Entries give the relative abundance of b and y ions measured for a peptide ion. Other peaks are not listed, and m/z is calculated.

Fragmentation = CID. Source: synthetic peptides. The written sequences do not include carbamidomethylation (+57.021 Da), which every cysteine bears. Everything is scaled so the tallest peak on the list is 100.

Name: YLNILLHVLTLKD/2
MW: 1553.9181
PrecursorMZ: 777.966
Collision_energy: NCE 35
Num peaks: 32
262.140 23 y2
277.155 14 b2
375.224 14 y3
391.198 42 b3
413.245 3 y7(2+)
434.258 3 b7(2+)
469.787 3 y8(2+)
476.271 52 y4
504.282 29 b4
526.329 8 y9(2+)
540.334 13 b9(2+)
582.871 11 y10(2+)
589.356 62 y5
617.366 36 b5
639.893 100 y11(2+)
647.400 43 b11(2+)
688.424 44 y6
696.435 42 y12(2+)
711.448 18 b12(2+)
730.450 20 b6
825.483 78 y7
867.509 57 b7
938.567 84 y8
966.577 44 b8
1051.651 85 y9
1079.661 85 b9
1164.735 32 y10
1180.709 36 b10
1278.778 25 y11
1293.793 47 b11
1391.862 1 y12
1421.888 1 b12

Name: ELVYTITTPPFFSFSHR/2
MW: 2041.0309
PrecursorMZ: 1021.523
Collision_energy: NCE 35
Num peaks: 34
312.178 1 y2
342.202 1 b3
399.210 1 y3
505.266 1 b4
546.278 1 y4
561.280 3 y9(2+)
606.313 2 b5
611.804 1 y10(2+)
633.310 3 y5
662.328 1 y11(2+)
718.870 1 y12(2+)
719.397 3 b6
769.394 5 y13(2+)
780.379 2 y6
820.445 2 b7
850.925 6 y14(2+)
900.459 8 y15(2+)
921.493 2 b8
927.447 1 y7
934.467 1 b16(2+)
1024.500 1 y8
1115.598 1 b10
1121.553 100 y9
1222.600 16 y10
1262.667 1 b11
1323.648 25 y11
1409.735 1 b12
1436.732 5 y12
1537.780 4 y13
1643.836 1 b14
1700.843 1 y14
1730.868 1 b15
1799.911 1 y15
1867.927 2 b16

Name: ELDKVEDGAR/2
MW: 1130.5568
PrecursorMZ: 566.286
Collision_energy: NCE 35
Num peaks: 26
175.119 16 y1
243.134 4 b2
246.156 3 y2
274.127 1 y5(2+)
293.166 1 b5(2+)
303.178 91 y3
357.687 5 b6(2+)
358.161 4 b3
387.709 43 y7(2+)
415.201 1 b7(2+)
418.204 31 y4
443.711 4 b8(2+)
445.222 52 y8(2+)
479.230 4 b9(2+)
486.256 12 b4
501.764 34 y9(2+)
547.247 95 y5
585.324 17 b5
646.315 100 y6
714.367 12 b6
774.410 20 y7
829.394 74 b7
886.415 1 b8
889.437 23 y8
957.452 16 b9
1002.521 10 y9

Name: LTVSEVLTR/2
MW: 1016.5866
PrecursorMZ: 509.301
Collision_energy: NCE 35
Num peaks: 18
175.119 5 y1
215.139 31 b2
276.167 29 y2
309.184 1 y5(2+)
314.207 2 b3
389.251 23 y3
401.239 10 b4
402.235 25 y7(2+)
452.759 5 y8(2+)
488.319 36 y4
530.282 6 b5
617.362 24 y5
629.350 7 b6
704.394 77 y6
742.435 9 b7
803.462 100 y7
843.482 3 b8
904.510 6 y8

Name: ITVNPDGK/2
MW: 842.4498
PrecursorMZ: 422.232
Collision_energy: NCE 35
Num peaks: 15
147.113 1 y1
204.134 9 y2
215.139 34 b2
314.207 1 b3
315.166 4 y6(2+)
319.161 1 y3
365.690 1 y7(2+)
416.214 13 y4
428.250 2 b4
525.303 1 b5
530.257 21 y5
629.325 100 y6
640.330 10 b6
697.352 1 b7
730.373 20 y7

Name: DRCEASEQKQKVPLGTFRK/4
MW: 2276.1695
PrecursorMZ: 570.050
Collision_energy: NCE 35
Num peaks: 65
184.448 1 y4(3+)
203.455 1 y5(3+)
241.150 1 y6(3+)
272.135 2 b2
273.501 1 y7(3+)
276.169 3 y4(2+)
281.108 1 b4(2+)
303.214 5 y2
304.679 3 y5(2+)
306.524 1 y8(3+)
316.626 3 b5(2+)
349.222 1 y9(3+)
360.142 4 b6(2+)
361.221 3 y6(2+)
391.908 3 y10(3+)
409.748 4 y7(2+)
411.516 3 b10(3+)
424.664 7 b7(2+)
432.166 3 b3
434.607 2 y11(3+)
450.282 12 y3
454.214 5 b11(3+)
459.282 12 y8(2+)
519.588 15 b13(3+)
520.307 10 y13(3+)
523.329 8 y9(2+)
549.318 32 y14(3+)
551.330 29 y4
552.741 28 b9(2+)
557.282 33 b14(3+)
561.209 39 b4
572.997 1 y15(3+)
576.290 2 b15(3+)
587.359 12 y10(2+)
608.352 86 y5
616.770 15 b10(2+)
632.246 22 b5
651.406 23 y11(2+)
658.995 4 b17(3+)
669.354 7 y17(3+)
680.817 64 b11(2+)
711.029 16 b18(3+)
715.436 12 y12(2+)
719.278 17 b6
721.388 94 y18(3+)
721.436 94 y6
730.352 100 b12(2+)
779.957 3 y13(2+)
818.488 74 y7
823.473 5 y14(2+)
835.420 3 b14(2+)
848.320 28 b7
863.931 2 b15(2+)
914.455 1 b16(2+)
917.557 3 y8
923.513 1 y16(2+)
976.379 12 b8
987.989 1 b17(2+)
1003.528 1 y17(2+)
1045.652 1 y9
1081.579 1 y18(2+)
1104.474 6 b9
1173.710 1 y10
1232.532 1 b10
1360.627 1 b11

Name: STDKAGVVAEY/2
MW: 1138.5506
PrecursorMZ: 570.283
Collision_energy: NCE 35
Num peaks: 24
182.081 24 y1
189.087 4 b2
304.114 1 b3
311.124 19 y2
379.706 1 b8(2+)
382.161 37 y3
415.224 11 b9(2+)
432.209 12 b4
476.243 1 y9(2+)
479.746 96 b10(2+)
481.229 64 y4
503.246 10 b5
526.767 1 y10(2+)
560.267 6 b6
580.298 3 y5
637.319 8 y6
659.336 80 b7
708.356 10 y7
758.404 88 b8
829.441 67 b9
836.451 3 y8
951.478 20 y9
958.484 100 b10
1052.526 1 y10

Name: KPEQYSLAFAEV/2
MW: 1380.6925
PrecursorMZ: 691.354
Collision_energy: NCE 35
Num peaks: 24
226.155 1 b2
247.129 5 y2
318.166 5 y3
355.198 1 b3
459.240 1 b8(2+)
465.234 9 y4
483.256 3 b4
532.774 4 b9(2+)
536.271 6 y5
568.293 16 b10(2+)
632.814 100 b11(2+)
646.320 7 b5
649.356 2 y6
733.352 4 b6
736.388 2 y7
846.436 13 b7
899.451 2 y8
917.473 29 b8
1027.510 1 y9
1064.541 33 b9
1135.578 36 b10
1156.552 1 y10
1253.605 1 y11
1264.621 2 b11

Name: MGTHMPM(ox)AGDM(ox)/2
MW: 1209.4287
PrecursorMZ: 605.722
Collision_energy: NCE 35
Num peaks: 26
189.069 1 b2
281.080 21 y2
290.117 1 b3
328.138 1 b6(2+)
338.102 24 y3
401.656 2 b7(2+)
409.139 44 y4
427.176 13 b4
437.174 3 b8(2+)
461.167 1 y8(2+)
465.685 3 b9(2+)
511.691 5 y9(2+)
523.199 39 b10(2+)
540.201 15 y10(2+)
556.174 16 y5
558.216 100 b5
653.227 87 y6
655.269 5 b6
784.267 24 y7
802.304 55 b7
873.342 52 b8
921.326 4 y8
930.363 28 b9
1022.374 1 y9
1045.390 61 b10
1079.396 4 y10

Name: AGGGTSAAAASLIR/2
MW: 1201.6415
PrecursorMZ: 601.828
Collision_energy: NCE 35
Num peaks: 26
175.119 3 y1
186.087 1 b3
243.109 2 b4
288.203 13 y2
344.156 9 b5
401.287 18 y3
430.253 1 y9(2+)
431.188 5 b6
488.319 61 y4
502.226 17 b7
509.288 2 y11(2+)
559.356 55 y5
566.309 7 y13(2+)
573.263 22 b8
630.393 66 y6
644.300 15 b9
701.430 100 y7
715.337 20 b10
772.468 46 y8
802.369 8 b11
859.500 52 y9
915.453 7 b12
960.547 10 y10
1017.569 2 y11
1028.537 14 b13
1074.590 1 y12

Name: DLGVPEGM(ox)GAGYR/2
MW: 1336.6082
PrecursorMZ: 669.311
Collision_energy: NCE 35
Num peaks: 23
229.118 6 b2
286.140 18 b3
338.182 1 y2
385.208 27 b4
395.204 1 y3
466.241 1 y4
477.211 29 y9(2+)
482.261 1 b5
523.262 1 y5
526.745 2 y10(2+)
555.256 11 y11(2+)
611.304 1 b6
611.798 2 y12(2+)
727.319 2 y7
815.360 1 b8
856.362 1 y8
872.382 1 b9
943.419 1 b10
953.415 100 y9
1000.440 1 b11
1052.483 1 y10
1109.504 3 y11
1163.504 1 b12

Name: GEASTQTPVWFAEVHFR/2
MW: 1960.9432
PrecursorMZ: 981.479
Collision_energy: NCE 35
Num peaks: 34
322.187 3 y2
345.140 1 b4
446.188 1 b5
459.246 13 y3
546.275 1 y8(2+)
558.315 12 y4
574.247 1 b6
644.335 3 y10(2+)
675.294 6 b7
687.357 9 y5
694.859 2 y11(2+)
758.394 19 y6
758.888 19 y12(2+)
772.347 1 b8
809.412 6 y13(2+)
871.416 4 b9
905.463 25 y7
952.968 1 y16(2+)
1057.495 4 b10
1091.542 25 y8
1190.611 3 y9
1204.563 4 b11
1275.600 2 b12
1287.663 100 y10
1388.711 28 y11
1404.643 3 b13
1503.711 5 b14
1516.770 6 y12
1617.817 1 y13
1640.770 5 b15
1704.849 1 y14
1775.886 1 y15
1787.839 3 b16
1904.929 1 y16

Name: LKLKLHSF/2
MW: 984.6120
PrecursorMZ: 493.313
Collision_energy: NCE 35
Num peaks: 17
166.086 7 y1
242.186 28 b2
252.134 1 y4(2+)
253.118 20 y2
355.270 11 b3
367.258 8 b6(2+)
390.177 10 y3
410.774 45 b7(2+)
436.771 30 y7(2+)
483.365 14 b4
503.261 6 y4
596.449 5 b5
631.356 22 y5
733.508 31 b6
744.440 100 y6
820.540 2 b7
872.535 2 y7